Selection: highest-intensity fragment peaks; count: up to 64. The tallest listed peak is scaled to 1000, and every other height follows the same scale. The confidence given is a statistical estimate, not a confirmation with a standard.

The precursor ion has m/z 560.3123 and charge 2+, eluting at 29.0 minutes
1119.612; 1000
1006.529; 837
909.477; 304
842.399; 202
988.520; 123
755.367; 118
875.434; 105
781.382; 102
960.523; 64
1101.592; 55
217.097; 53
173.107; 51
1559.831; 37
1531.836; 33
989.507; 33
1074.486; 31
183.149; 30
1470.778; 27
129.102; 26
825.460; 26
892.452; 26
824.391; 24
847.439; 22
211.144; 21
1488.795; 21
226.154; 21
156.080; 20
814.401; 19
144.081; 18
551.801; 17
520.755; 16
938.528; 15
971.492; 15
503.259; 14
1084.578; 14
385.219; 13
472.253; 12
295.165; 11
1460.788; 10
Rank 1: LPKSRENYL
Confidence: 99%
Elemental formula: C50H82N14O15 | Monoisotopic mass: 1118.6084 Da | Precursor error: +1.5 ppm | Bonds covered: 5 of 8 | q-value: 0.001 | Protein match: F-BAR domain only protein 1 (FCHO1, O14526) | Position in protein: 134-142 | Protein's organism: Homo sapiens | Order not shown by the fragments: S4-N7
Matched peaks:
1119.612; 1000 (parent+)
1006.529; 837 (y8+)
909.477; 304 (y7+)
842.399; 202 (unknown)
988.520; 123 (b8+)
755.367; 118 (unknown)
875.434; 105 (unknown)
781.382; 102 (y6+)
960.523; 64 (a8+)
1101.592; 55 (unknown)
217.097; 53 (unknown)
173.107; 51 (unknown)
1559.831; 37 (unknown)
1531.836; 33 (unknown)
989.507; 33 (y8-NH3+)
1074.486; 31 (unknown)
183.149; 30 (a2+)
1470.778; 27 (unknown)
129.102; 26 (unknown)
825.460; 26 (b7+)
892.452; 26 (y7-NH3+)
824.391; 24 (unknown)
847.439; 22 (unknown)
211.144; 21 (b2+)
1488.795; 21 (unknown)
226.154; 21 (PK internal)
156.080; 20 (unknown)
814.401; 19 (unknown)
144.081; 18 (unknown)
551.801; 17 (parent-NH3++)
520.755; 16 (unknown)
938.528; 15 (unknown)
971.492; 15 (b8-NH3+)
503.259; 14 (unknown)
1084.578; 14 (unknown)
385.219; 13 (unknown)
472.253; 12 (unknown)
295.165; 11 (y2+)
1460.788; 10 (unknown)

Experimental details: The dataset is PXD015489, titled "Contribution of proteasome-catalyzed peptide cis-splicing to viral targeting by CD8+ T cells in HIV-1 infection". Source species: Homo sapiens. Sample conditions: strain: C8166; material: T cell line cells; treatment: HIV-1 IIIB infection; extract: HLA class I-bound peptides (W6/32 immunoprecipitation). Enzyme: none (no digestion step). Recorded on Orbitrap Fusion Lumos.